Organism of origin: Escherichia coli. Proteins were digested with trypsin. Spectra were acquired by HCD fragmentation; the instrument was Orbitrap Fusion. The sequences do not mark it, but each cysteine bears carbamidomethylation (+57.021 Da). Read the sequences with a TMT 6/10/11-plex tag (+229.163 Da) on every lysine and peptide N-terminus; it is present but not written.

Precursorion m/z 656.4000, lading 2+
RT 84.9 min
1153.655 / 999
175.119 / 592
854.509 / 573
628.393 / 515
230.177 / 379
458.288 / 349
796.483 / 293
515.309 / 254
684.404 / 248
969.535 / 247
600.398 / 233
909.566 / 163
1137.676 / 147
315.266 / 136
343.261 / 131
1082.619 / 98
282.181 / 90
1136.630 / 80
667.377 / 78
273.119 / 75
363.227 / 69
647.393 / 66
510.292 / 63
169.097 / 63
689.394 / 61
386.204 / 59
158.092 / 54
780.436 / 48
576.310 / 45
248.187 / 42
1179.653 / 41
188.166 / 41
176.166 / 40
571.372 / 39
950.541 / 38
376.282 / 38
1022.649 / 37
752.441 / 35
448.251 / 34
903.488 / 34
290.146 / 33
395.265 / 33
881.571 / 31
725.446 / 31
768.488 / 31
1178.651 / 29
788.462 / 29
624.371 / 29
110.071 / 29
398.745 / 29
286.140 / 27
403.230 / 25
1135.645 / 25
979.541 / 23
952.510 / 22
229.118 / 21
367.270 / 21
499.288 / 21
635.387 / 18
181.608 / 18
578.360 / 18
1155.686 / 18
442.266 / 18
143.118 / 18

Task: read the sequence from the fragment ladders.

The precursor at m/z 656.4000, charge 2+, has a neutral mass of 1310.785 Da.

We read the y series from the C-terminus, starting from water plus a proton (19.018):
y1 175.119: +156.101 = R
y2 290.146: +115.027 = D
y3 403.230: +113.084 = L/I
y? 684.404: +281.174 = a gap, left open
y? 854.509: +170.105 = a mass that would fit A + V, or G + L/I
y? 969.535: +115.026 = D
Subtracting the last y ion from MH+: 342.26 = L/I with the terminal +229.16

The b series goes from the N-terminus, and its starting value is a proton (1.007):
b1 343.261: +342.254 = L/I with the terminal +229.16
b2 458.288: +115.027 = D
b3 515.309: +57.021 = G
b4 628.393: +113.084 = L/I
b5 725.446: +97.053 = P
b6 796.483: +71.037 = A
b7 909.566: +113.083 = L/I
b8 1022.649: +113.083 = L/I
b9 1137.676: +115.027 = D
From the last b ion to the whole peptide (MH+, less water): 156.11 = R

The match is the peptide IDGIPALLDR. Its calculated mass is 1310.776 Da. The mass differences alone cannot distinguish L from I.

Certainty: 99%
Fragment assignments:
175.119,y1
290.146,y2
403.230,y3
684.404,y6
854.509,y8
969.535,y9
343.261,b1
458.288,b2
515.309,b3
628.393,b4
725.446,b5
796.483,b6
909.566,b7
1022.649,b8
1137.676,b9
158.092,y1-17
273.119,y2-17
386.204,y3-17
499.288,y4-17
667.377,y6-17
952.510,y9-17
600.398,a4
768.488,a6
881.571,a7
647.393,precursor-18^2+
169.097,internal-PA
229.118,internal-LD
282.181,internal-IPA
286.140,internal-DGI
395.265,internal-IPAL
510.292,internal-PALLD